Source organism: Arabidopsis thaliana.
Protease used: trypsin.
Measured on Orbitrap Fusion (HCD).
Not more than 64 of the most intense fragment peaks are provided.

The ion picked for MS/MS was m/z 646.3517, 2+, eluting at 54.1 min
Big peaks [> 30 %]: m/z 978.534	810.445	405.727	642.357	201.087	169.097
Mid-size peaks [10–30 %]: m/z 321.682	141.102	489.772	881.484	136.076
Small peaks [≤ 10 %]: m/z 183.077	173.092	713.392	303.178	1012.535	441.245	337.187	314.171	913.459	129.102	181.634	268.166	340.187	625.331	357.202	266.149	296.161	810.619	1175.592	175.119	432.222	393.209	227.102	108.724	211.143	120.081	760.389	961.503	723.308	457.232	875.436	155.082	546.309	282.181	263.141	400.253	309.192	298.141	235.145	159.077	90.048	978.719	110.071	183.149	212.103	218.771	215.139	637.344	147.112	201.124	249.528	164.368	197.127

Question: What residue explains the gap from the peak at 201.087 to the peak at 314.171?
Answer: Subtraction gives 113.084, which matches the residue mass of leucine or isoleucine (L/I) (113.084).

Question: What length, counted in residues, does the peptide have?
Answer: Number of residues: 12.

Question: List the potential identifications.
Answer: EAIPAPAPIEQR (almost certain, 99%)

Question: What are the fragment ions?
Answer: 978.534: y9; 810.445: y7; 405.727: y7 2+; 642.357: y5; 201.087: b2; 169.097: internal PA; 141.102: internal PA-CO; 489.772: y9 2+; 881.484: y8; 183.077: b2-H2O; 173.092: a2; 713.392: y6; 303.178: y2; 441.245: y8 2+; 337.187: internal PAPA; 314.171: b3; 340.187: internal PIE; 625.331: y5-NH3; 357.202: y6 2+; 266.149: internal PAP; 296.161: b3-H2O; 175.119: y1; 432.222: y3; 393.209: b4-H2O; 211.143: internal IP; 961.503: y9-NH3; 546.309: y10 2+; 282.181: internal AIP; 183.149: internal IP-CO; 637.344: parent-H2O 2+

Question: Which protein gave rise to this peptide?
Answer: L-galactono-1,4-lactone dehydrogenase, mitochondrial (GLDH, Q9SU56), residues 477 to 488.

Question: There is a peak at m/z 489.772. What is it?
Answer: The m/z 489.772 peak is y9 2+, meaning the last 9 residues (PAPAPIEQR), charge 2+.

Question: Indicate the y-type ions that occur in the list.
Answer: y1, y2, y3, y5, y6, y7, y8, y9 and y10.